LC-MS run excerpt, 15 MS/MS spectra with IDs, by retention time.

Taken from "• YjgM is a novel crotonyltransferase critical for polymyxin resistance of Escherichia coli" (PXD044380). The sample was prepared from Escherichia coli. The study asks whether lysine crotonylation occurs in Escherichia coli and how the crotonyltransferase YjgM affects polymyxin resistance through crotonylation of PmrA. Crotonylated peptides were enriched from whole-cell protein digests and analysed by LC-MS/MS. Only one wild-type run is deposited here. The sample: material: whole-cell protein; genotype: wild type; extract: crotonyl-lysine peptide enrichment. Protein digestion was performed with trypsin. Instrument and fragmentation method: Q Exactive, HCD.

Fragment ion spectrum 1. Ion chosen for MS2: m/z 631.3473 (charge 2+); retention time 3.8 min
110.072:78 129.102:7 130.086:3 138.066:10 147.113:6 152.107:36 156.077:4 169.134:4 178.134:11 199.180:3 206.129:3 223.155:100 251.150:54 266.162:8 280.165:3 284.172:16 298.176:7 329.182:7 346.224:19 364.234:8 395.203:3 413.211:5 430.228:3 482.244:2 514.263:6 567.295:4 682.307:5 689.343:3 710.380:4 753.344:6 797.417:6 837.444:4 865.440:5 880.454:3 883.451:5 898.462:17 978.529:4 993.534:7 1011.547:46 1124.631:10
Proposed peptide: HIITSK[+68.0262]TEHK (prob. 99%)
Molecular formula: C56H92N16O17
Organism: Escherichia coli
Neutral mass: 1260.680 Da
Annotated peaks:
110.072 78 Imm-H
129.102 7 y1-H2O
130.086 3 y1-NH3
138.066 10 ?
147.113 6 y1
152.107 36 ?
156.077 4 ?
169.134 4 ?
178.134 11 ?
199.180 3 ?
206.129 3 ?
223.155 100 a2
251.150 54 b2
266.162 8 y2-H2O
280.165 3 int(K[+68.0262]T-H2O)
284.172 16 y2
298.176 7 int(K[+68.0262]T)
329.182 7 ?
346.224 19 b3-H2O
364.234 8 b3
395.203 3 y3-H2O
413.211 5 y3
430.228 3 ?
482.244 2 ?
514.263 6 y4
567.295 4 ?
682.307 5 ?
689.343 3 ?
710.380 4 y5
753.344 6 ?
797.417 6 y6
837.444 4 ?
865.440 5 ?
880.454 3 y7-H2O
883.451 5 ?
898.462 17 y7
978.529 4 b8
993.534 7 y8-H2O
1011.547 46 y8
1124.631 10 y9

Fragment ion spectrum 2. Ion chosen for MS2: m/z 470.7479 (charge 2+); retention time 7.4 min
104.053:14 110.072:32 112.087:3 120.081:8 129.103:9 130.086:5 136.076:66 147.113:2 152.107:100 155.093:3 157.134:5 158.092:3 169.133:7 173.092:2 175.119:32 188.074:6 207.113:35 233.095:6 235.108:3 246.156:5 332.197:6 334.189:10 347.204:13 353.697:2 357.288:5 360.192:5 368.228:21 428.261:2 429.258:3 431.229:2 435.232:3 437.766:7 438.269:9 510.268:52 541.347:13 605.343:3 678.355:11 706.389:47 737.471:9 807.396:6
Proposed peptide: AYK[+68.0262]YTAR (prob. 99%)
Molecular formula: C44H65N11O12
Organism: Escherichia coli
Neutral mass: 939.481 Da
Annotated peaks:
104.053 14 ?
110.072 32 ?
112.087 3 Imm-R-NH3
120.081 8 ?
129.103 9 ?
130.086 5 ?
136.076 66 Imm-Y
147.113 2 ?
152.107 100 ?
155.093 3 ?
157.134 5 ?
158.092 3 y1-NH3
169.133 7 ?
173.092 2 int(TA)
175.119 32 y1
188.074 6 ?
207.113 35 a2
233.095 6 ?
235.108 3 b2
246.156 5 y2
332.197 6 int(YK[+68.0262]-CO)
334.189 10 ?
347.204 13 y3
353.697 2 y5++
357.288 5 ?
360.192 5 int(YK[+68.0262])
368.228 21 ?
428.261 2 ?
429.258 3 ?
431.229 2 b3
435.232 3 y6++
437.766 7 ?
438.269 9 ?
510.268 52 y4
541.347 13 ?
605.343 3 ?
678.355 11 ?
706.389 47 y5
737.471 9 ?
807.396 6 ?

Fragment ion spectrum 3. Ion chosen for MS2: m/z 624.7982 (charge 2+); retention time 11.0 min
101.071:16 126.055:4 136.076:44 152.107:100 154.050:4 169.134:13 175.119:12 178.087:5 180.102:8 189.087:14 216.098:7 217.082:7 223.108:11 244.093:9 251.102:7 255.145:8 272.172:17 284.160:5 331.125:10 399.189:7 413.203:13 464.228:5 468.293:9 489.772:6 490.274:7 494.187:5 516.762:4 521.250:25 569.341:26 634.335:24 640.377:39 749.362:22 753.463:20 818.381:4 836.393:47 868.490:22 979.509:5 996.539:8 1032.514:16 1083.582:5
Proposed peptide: SEK[+68.0262]SDLGGTMR (prob. 99%)
Molecular formula: C50H85N15O20S
Organism: Escherichia coli
Neutral mass: 1247.582 Da
Annotated peaks:
101.071 16 ?
126.055 4 ?
136.076 44 ?
152.107 100 ?
154.050 4 ?
169.134 13 ?
175.119 12 y1
178.087 5 ?
180.102 8 ?
189.087 14 a2
216.098 7 int(GGT)
217.082 7 b2
223.108 11 ?
244.093 9 ?
251.102 7 ?
255.145 8 ?
272.172 17 ?
284.160 5 ?
331.125 10 ?
399.189 7 int(K[+68.0262]SD)
413.203 13 b3
464.228 5 y4
468.293 9 ?
489.772 6 ?
490.274 7 ?
494.187 5 ?
516.762 4 y9++
521.250 25 y5
569.341 26 ?
634.335 24 y6
640.377 39 ?
749.362 22 y7
753.463 20 ?
818.381 4 y8-H2O
836.393 47 y8
868.490 22 ?
979.509 5 ?
996.539 8 ?
1032.514 16 y9
1083.582 5 ?

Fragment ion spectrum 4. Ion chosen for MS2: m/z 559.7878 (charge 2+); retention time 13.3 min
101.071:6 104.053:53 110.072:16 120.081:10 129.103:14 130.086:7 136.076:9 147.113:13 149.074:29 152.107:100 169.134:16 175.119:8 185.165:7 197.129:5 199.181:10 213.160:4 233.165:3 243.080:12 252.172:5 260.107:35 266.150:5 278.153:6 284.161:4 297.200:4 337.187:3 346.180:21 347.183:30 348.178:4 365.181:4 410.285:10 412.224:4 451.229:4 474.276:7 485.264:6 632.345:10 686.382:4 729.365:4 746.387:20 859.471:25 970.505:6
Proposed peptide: MQINASK[+68.0262]MK (prob. 99%)
Molecular formula: C47H83N13O14S2
Organism: Escherichia coli
Neutral mass: 1117.561 Da
Annotated peaks:
101.071 6 Imm-Q
104.053 53 Imm-M
110.072 16 ?
120.081 10 ?
129.103 14 y1-H2O
130.086 7 y1-NH3
136.076 9 ?
147.113 13 y1
149.074 29 ?
152.107 100 ?
169.134 16 ?
175.119 8 ?
185.165 7 ?
197.129 5 ?
199.181 10 ?
213.160 4 ?
233.165 3 ?
243.080 12 b2-NH3
252.172 5 ?
260.107 35 b2
266.150 5 ?
278.153 6 y2
284.161 4 ?
297.200 4 ?
337.187 3 ?
346.180 21 ?
347.183 30 ?
348.178 4 ?
365.181 4 y6-NH3++
410.285 10 ?
412.224 4 ?
451.229 4 ?
474.276 7 y3
485.264 6 y8-H2O++
632.345 10 y5
686.382 4 ?
729.365 4 y6-NH3
746.387 20 y6
859.471 25 y7
970.505 6 y8-NH3

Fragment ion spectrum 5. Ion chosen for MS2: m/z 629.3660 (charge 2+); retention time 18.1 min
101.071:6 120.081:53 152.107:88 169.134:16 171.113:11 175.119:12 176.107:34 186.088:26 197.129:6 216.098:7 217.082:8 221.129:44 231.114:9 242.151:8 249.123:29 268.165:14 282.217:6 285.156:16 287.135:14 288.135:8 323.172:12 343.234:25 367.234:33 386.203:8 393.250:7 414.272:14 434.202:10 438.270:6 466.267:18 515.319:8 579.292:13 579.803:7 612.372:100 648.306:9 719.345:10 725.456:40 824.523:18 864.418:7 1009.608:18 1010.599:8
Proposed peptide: FTGQVLPTAK[+68.0262]K (prob. 85%); else FTGQVLPTAKK[+68.0262] (prob. 15%)
The doubt is over which residue is modified.
Molecular formula: C59H96N14O16
Organism: Escherichia coli
Neutral mass: 1256.717 Da
Annotated peaks (top candidate):
101.071 6 Imm-Q
120.081 53 Imm-F
152.107 88 ?
169.134 16 ?
171.113 11 ?
175.119 12 ?
176.107 34 ?
186.088 26 int(GQ)
197.129 6 ?
216.098 7 ?
217.082 8 ?
221.129 44 a2
231.114 9 b2-H2O
242.151 8 ?
249.123 29 b2
268.165 14 int(AK[+68.0262])
282.217 6 ?
285.156 16 int(GQV)
287.135 14 int(TGQ)
288.135 8 b3-H2O
323.172 12 ?
343.234 25 y2
367.234 33 ?
386.203 8 int(TGQV)
393.250 7 ?
414.272 14 y3
434.202 10 b4
438.270 6 int(QVLP)
466.267 18 int(PTAK[+68.0262])
515.319 8 y4
579.292 13 ?
579.803 7 ?
612.372 100 y5
648.306 9 ?
719.345 10 ?
725.456 40 y6
824.523 18 y7
864.418 7 ?
1009.608 18 y9
1010.599 8 ?

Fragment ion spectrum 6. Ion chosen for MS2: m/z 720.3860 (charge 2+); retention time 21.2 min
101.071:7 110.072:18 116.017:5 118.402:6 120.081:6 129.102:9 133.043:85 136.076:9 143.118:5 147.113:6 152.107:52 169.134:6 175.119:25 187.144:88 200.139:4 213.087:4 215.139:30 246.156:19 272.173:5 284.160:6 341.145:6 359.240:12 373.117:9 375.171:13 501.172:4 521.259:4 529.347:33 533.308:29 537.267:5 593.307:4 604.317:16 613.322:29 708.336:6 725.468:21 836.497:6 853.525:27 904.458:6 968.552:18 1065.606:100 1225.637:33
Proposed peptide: TIC[+57.0215]PDQK[+68.0262]GLIAR (prob. 99%)
Molecular formula: C62H106N18O19S
Organism: Escherichia coli
Neutral mass: 1438.757 Da
Annotated peaks:
101.071 7 Imm-Q
110.072 18 ?
116.017 5 ?
118.402 6 ?
120.081 6 ?
129.102 9 ?
133.043 85 Imm-C(cam)
136.076 9 ?
143.118 5 ?
147.113 6 ?
152.107 52 ?
169.134 6 ?
175.119 25 y1
187.144 88 a2
200.139 4 ?
213.087 4 int(PD)
215.139 30 b2
246.156 19 y2
272.173 5 ?
284.160 6 ?
341.145 6 int(PDQ)
359.240 12 y3
373.117 9 int(C[+57.0215]PD)
375.171 13 b3
501.172 4 ?
521.259 4 ?
529.347 33 y5
533.308 29 y9++
537.267 5 int(PDQK[+68.0262])
593.307 4 ?
604.317 16 y10-H2O++
613.322 29 y10++
708.336 6 ?
725.468 21 y6
836.497 6 y7-NH3
853.525 27 y7
904.458 6 ?
968.552 18 y8
1065.606 100 y9
1225.637 33 y10

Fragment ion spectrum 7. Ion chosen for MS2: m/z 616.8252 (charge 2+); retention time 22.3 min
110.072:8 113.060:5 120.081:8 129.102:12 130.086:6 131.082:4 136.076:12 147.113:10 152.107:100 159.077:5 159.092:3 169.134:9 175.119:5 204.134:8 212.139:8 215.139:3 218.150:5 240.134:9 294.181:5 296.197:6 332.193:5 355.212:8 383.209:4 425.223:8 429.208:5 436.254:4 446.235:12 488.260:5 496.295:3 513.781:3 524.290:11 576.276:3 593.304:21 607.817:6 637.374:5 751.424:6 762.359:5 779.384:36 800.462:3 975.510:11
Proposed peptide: GTVK[+68.0262]WFNNAK (prob. 99%)
Molecular formula: C58H85N15O15
Organism: Escherichia coli
Neutral mass: 1231.636 Da
Annotated peaks:
110.072 8 ?
113.060 5 ?
120.081 8 Imm-F
129.102 12 y1-H2O
130.086 6 y1-NH3
131.082 4 a2
136.076 12 ?
147.113 10 y1
152.107 100 ?
159.077 5 b2
159.092 3 Imm-W
169.134 9 ?
175.119 5 ?
204.134 8 ?
212.139 8 ?
215.139 3 ?
218.150 5 y2
240.134 9 b3-H2O
294.181 5 ?
296.197 6 int(VK[+68.0262])
332.193 5 y3
355.212 8 int(K[+68.0262]W-CO)
383.209 4 int(K[+68.0262]W)
425.223 8 ?
429.208 5 y4-NH3
436.254 4 b4-H2O
446.235 12 y4
488.260 5 y7++
496.295 3 ?
513.781 3 ?
524.290 11 ?
576.276 3 y5-NH3
593.304 21 y5
607.817 6 precursor-H2O++
637.374 5 ?
751.424 6 ?
762.359 5 y6-NH3
779.384 36 y6
800.462 3 ?
975.510 11 y7

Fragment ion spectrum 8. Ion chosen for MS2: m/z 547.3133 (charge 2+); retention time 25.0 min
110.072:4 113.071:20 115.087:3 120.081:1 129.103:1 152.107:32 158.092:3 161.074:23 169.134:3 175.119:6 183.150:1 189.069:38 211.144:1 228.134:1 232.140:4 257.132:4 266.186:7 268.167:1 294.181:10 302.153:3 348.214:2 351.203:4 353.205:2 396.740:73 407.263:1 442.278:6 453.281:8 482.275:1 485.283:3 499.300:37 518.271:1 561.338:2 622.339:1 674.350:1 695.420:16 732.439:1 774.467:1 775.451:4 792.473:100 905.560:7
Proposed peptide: GMLPK[+68.0262]GPLGR (prob. 99%)
Molecular formula: C49H84N14O12S
Organism: Escherichia coli
Neutral mass: 1092.612 Da
Annotated peaks:
110.072 4 ?
113.071 20 ?
115.087 3 ?
120.081 1 ?
129.103 1 ?
152.107 32 ?
158.092 3 y1-NH3
161.074 23 a2
169.134 3 ?
175.119 6 y1
183.150 1 int(LP-CO)
189.069 38 b2
211.144 1 int(LP)
228.134 1 ?
232.140 4 y2
257.132 4 ?
266.186 7 int(PK[+68.0262]-CO)
268.167 1 int(GPL)
294.181 10 int(PK[+68.0262])
302.153 3 b3
348.214 2 y6++
351.203 4 int(PK[+68.0262]G)
353.205 2 ?
396.740 73 y7++
407.263 1 int(LPK[+68.0262])
442.278 6 y4
453.281 8 y8++
482.275 1 y5-NH3
485.283 3 ?
499.300 37 y5
518.271 1 ?
561.338 2 int(PK[+68.0262]GPL)
622.339 1 ?
674.350 1 ?
695.420 16 y6
732.439 1 ?
774.467 1 ?
775.451 4 y7-NH3
792.473 100 y7
905.560 7 y8

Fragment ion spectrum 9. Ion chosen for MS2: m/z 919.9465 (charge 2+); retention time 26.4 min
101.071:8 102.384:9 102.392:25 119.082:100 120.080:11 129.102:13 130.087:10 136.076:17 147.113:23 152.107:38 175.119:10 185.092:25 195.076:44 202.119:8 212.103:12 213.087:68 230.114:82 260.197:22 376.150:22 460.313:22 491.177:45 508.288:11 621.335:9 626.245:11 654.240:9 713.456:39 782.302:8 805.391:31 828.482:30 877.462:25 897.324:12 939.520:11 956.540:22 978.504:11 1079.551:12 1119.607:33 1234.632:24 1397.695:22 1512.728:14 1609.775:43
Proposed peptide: TQPDYDYQDGK[+68.0262]SILK (prob. 99%)
Molecular formula: C82H123N19O29
Organism: Escherichia coli
Neutral mass: 1837.878 Da
Annotated peaks:
101.071 8 Imm-Q
102.384 9 ?
102.392 25 ?
119.082 100 ?
120.080 11 ?
129.102 13 y1-H2O
130.087 10 y1-NH3
136.076 17 Imm-Y
147.113 23 y1
152.107 38 ?
175.119 10 ?
185.092 25 ?
195.076 44 ?
202.119 8 a2
212.103 12 b2-H2O
213.087 68 b2-NH3
230.114 82 b2
260.197 22 y2
376.150 22 int(PDY)
460.313 22 y4
491.177 45 int(PDYD)
508.288 11 ?
621.335 9 ?
626.245 11 ?
654.240 9 int(PDYDY)
713.456 39 y6
782.302 8 int(PDYDYQ)
805.391 31 y13++
828.482 30 y7
877.462 25 ?
897.324 12 ?
939.520 11 y8-NH3
956.540 22 y8
978.504 11 ?
1079.551 12 ?
1119.607 33 y9
1234.632 24 y10
1397.695 22 y11
1512.728 14 y12
1609.775 43 y13

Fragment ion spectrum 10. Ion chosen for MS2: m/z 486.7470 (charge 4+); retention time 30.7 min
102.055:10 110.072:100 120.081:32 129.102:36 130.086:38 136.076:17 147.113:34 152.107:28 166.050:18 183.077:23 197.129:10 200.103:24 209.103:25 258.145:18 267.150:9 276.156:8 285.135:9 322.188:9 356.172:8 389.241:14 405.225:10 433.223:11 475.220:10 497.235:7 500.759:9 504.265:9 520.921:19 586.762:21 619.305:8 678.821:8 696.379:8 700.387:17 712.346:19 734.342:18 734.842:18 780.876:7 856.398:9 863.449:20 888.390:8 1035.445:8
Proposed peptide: AQIAHFFEHYK[+68.0262]DLEK (prob. 99%)
Molecular formula: C92H130N22O25
Organism: Escherichia coli
Neutral mass: 1942.959 Da
Annotated peaks:
102.055 10 Imm-E
110.072 100 Imm-H
120.081 32 Imm-F
129.102 36 y1-H2O
130.086 38 y1-NH3
136.076 17 Imm-Y
147.113 34 y1
152.107 28 ?
166.050 18 ?
183.077 23 b2-NH3
197.129 10 ?
200.103 24 b2
209.103 25 int(AH)
258.145 18 y2-H2O
267.150 9 ?
276.156 8 y2
285.135 9 int(HF)
322.188 9 int(IAH)
356.172 8 int(AHF)
389.241 14 y3
405.225 10 ?
433.223 11 ?
475.220 10 int(YK[+68.0262]D)
497.235 7 ?
500.759 9 y7++
504.265 9 y4
520.921 19 y11+++
586.762 21 ?
619.305 8 ?
678.821 8 ?
696.379 8 ?
700.387 17 y5
712.346 19 y10++
734.342 18 ?
734.842 18 ?
780.876 7 y11++
856.398 9 ?
863.449 20 y6
888.390 8 ?
1035.445 8 ?

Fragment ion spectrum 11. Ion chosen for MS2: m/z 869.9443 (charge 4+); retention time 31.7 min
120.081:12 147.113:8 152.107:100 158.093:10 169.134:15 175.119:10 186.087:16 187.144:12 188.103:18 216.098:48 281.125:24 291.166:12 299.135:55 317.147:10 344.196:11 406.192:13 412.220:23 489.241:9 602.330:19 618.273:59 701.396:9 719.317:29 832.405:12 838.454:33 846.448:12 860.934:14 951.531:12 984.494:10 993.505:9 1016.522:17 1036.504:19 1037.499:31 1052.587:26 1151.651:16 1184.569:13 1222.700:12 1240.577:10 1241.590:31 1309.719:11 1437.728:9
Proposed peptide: NTTIPTK[+68.0262]HSQVFSTAEDNQSAVTIHVLQGER (prob. 90%)
Molecular formula: C149H238N44O52
Organism: Escherichia coli
Neutral mass: 3475.748 Da
Annotated peaks:
120.081 12 Imm-F
147.113 8 ?
152.107 100 ?
158.093 10 y1-NH3
169.134 15 ?
175.119 10 y1
186.087 16 int(QG)
187.144 12 ?
188.103 18 a2
216.098 48 b2
281.125 24 ?
291.166 12 ?
299.135 55 b3-H2O
317.147 10 b3
344.196 11 ?
406.192 13 ?
412.220 23 b4-H2O
489.241 9 y4
602.330 19 y5
618.273 59 ?
701.396 9 y6
719.317 29 ?
832.405 12 ?
838.454 33 y7
846.448 12 ?
860.934 14 ?
951.531 12 y8
984.494 10 y18++
993.505 9 ?
1016.522 17 y27+++
1036.504 19 ?
1037.499 31 ?
1052.587 26 y9
1151.651 16 y10
1184.569 13 ?
1222.700 12 y11
1240.577 10 ?
1241.590 31 ?
1309.719 11 y12
1437.728 9 ?

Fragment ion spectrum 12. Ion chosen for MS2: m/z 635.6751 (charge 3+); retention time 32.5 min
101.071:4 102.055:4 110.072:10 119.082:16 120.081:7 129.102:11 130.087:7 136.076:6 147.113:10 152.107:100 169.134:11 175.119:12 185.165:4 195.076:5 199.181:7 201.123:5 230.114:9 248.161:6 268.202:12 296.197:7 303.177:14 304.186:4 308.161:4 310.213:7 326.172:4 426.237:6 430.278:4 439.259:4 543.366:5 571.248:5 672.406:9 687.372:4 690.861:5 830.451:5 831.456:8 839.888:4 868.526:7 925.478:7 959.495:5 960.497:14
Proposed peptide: TQK[+68.0262]VLNEVTHYYLTK (prob. 99%)
Molecular formula: C88H137N21O26
Organism: Escherichia coli
Neutral mass: 1904.003 Da
Annotated peaks:
101.071 4 Imm-Q
102.055 4 Imm-E
110.072 10 Imm-H
119.082 16 ?
120.081 7 ?
129.102 11 y1-H2O
130.087 7 y1-NH3
136.076 6 Imm-Y
147.113 10 y1
152.107 100 ?
169.134 11 ?
175.119 12 ?
185.165 4 ?
195.076 5 ?
199.181 7 ?
201.123 5 ?
230.114 9 b2
248.161 6 y2
268.202 12 ?
296.197 7 ?
303.177 14 ?
304.186 4 ?
308.161 4 ?
310.213 7 ?
326.172 4 ?
426.237 6 b3
430.278 4 ?
439.259 4 ?
543.366 5 ?
571.248 5 ?
672.406 9 ?
687.372 4 y5
690.861 5 y11++
830.451 5 ?
831.456 8 ?
839.888 4 ?
868.526 7 ?
925.478 7 y7
959.495 5 ?
960.497 14 ?

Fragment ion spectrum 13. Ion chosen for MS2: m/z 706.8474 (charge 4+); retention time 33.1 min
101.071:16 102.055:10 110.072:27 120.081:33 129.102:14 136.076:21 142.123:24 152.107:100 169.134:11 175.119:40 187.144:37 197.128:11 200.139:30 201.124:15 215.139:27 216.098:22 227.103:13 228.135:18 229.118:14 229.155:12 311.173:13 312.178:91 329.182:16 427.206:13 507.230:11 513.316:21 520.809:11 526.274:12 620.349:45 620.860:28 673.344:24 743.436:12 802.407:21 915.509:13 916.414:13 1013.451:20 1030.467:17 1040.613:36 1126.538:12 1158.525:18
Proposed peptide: ITNIC[+57.0215]YK[+68.0262]HELNIVQNNEFVDHR (prob. 90%)
Molecular formula: C124H190N36O38S
Organism: Escherichia coli
Neutral mass: 2823.360 Da
Annotated peaks:
101.071 16 Imm-Q
102.055 10 Imm-E
110.072 27 Imm-H
120.081 33 Imm-F
129.102 14 ?
136.076 21 Imm-Y
142.123 24 ?
152.107 100 ?
169.134 11 ?
175.119 40 y1
187.144 37 a2
197.128 11 b2-H2O
200.139 30 int(NI-CO)
201.124 15 ?
215.139 27 b2
216.098 22 int(TN)
227.103 13 ?
228.135 18 int(NI)
229.118 14 ?
229.155 12 ?
311.173 13 b3-H2O
312.178 91 y2
329.182 16 b3
427.206 13 y3
507.230 11 y8-NH3++
513.316 21 ?
520.809 11 ?
526.274 12 y4
620.349 45 ?
620.860 28 ?
673.344 24 y5
743.436 12 ?
802.407 21 ?
915.509 13 ?
916.414 13 ?
1013.451 20 y8-NH3
1030.467 17 y8
1040.613 36 ?
1126.538 12 ?
1158.525 18 y9

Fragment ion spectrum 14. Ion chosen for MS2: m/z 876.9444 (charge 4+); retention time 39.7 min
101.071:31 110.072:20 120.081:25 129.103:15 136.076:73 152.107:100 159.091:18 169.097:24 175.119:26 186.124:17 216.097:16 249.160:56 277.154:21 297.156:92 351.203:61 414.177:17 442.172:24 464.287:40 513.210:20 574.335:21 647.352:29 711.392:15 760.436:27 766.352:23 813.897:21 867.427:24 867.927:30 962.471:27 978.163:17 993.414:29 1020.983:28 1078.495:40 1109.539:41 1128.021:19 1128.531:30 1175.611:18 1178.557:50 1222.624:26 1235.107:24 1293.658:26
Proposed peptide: YLPAQPGK[+68.0262]IITVDGDEIGEHQGLMYHTLGQR (prob. 90%)
Molecular formula: C156H242N42O48S
Organism: Escherichia coli
Neutral mass: 3503.748 Da
Annotated peaks:
101.071 31 Imm-Q
110.072 20 Imm-H
120.081 25 ?
129.103 15 ?
136.076 73 Imm-Y
152.107 100 ?
159.091 18 ?
169.097 24 ?
175.119 26 y1
186.124 17 ?
216.097 16 ?
249.160 56 a2
277.154 21 b2
297.156 92 int(PAQ)
351.203 61 int(PGK[+68.0262])
414.177 17 ?
442.172 24 ?
464.287 40 int(PGK[+68.0262]I)
513.210 20 ?
574.335 21 y5
647.352 29 int(PAQPGK[+68.0262])
711.392 15 y6
760.436 27 ?
766.352 23 ?
813.897 21 y14++
867.427 24 ?
867.927 30 ?
962.471 27 ?
978.163 17 y26+++
993.414 29 ?
1020.983 28 y18++
1078.495 40 y19++
1109.539 41 ?
1128.021 19 y20++
1128.531 30 y20++ iso1
1175.611 18 y10
1178.557 50 y21++
1222.624 26 ?
1235.107 24 y22++
1293.658 26 ?

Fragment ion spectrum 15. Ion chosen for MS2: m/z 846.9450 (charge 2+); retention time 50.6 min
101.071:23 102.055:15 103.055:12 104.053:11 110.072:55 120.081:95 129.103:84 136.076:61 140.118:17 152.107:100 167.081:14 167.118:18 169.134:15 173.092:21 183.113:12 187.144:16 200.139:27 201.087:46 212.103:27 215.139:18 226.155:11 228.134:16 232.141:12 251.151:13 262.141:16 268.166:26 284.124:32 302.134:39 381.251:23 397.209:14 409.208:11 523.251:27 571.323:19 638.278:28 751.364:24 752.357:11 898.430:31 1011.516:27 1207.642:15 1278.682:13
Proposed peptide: AETLAK[+68.0262]LFIDNFDK (prob. 99%)
Molecular formula: C79H121N17O24
Organism: Escherichia coli
Neutral mass: 1691.875 Da
Annotated peaks:
101.071 23 ?
102.055 15 Imm-E
103.055 12 ?
104.053 11 ?
110.072 55 ?
120.081 95 Imm-F
129.103 84 y1-H2O
136.076 61 ?
140.118 17 ?
152.107 100 ?
167.081 14 ?
167.118 18 ?
169.134 15 ?
173.092 21 a2
183.113 12 ?
187.144 16 int(TL-CO)
200.139 27 ?
201.087 46 b2
212.103 27 ?
215.139 18 int(TL)
226.155 11 ?
228.134 16 ?
232.141 12 ?
251.151 13 ?
262.141 16 y2
268.166 26 int(AK[+68.0262])
284.124 32 b3-H2O
302.134 39 b3
381.251 23 int(LAK[+68.0262])
397.209 14 b4-H2O
409.208 11 y3
523.251 27 y4
571.323 19 ?
638.278 28 y5
751.364 24 y6
752.357 11 ?
898.430 31 y7
1011.516 27 y8
1207.642 15 y9
1278.682 13 y10